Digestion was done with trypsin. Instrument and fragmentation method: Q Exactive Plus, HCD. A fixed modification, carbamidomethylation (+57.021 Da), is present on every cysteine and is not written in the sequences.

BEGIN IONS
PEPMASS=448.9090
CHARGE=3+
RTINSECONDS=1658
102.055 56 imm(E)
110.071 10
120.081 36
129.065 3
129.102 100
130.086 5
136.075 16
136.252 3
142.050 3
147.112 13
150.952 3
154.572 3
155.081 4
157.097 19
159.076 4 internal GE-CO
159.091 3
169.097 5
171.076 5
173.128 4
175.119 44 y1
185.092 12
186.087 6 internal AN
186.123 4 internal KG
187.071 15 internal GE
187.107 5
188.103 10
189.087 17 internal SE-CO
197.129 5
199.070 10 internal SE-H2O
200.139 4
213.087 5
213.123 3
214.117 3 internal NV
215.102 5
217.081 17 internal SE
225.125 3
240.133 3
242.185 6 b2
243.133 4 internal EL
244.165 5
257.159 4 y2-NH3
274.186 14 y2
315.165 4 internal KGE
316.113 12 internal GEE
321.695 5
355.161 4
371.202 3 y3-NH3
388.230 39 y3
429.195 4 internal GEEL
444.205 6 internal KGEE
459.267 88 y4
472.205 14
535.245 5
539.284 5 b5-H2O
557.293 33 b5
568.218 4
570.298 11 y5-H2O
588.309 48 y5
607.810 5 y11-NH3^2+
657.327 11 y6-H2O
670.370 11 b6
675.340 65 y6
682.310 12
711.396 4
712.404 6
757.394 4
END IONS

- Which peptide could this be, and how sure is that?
  IKGEELSEANVR
Assignment confidence: high, 98%
Lower-ranked matches: nothing close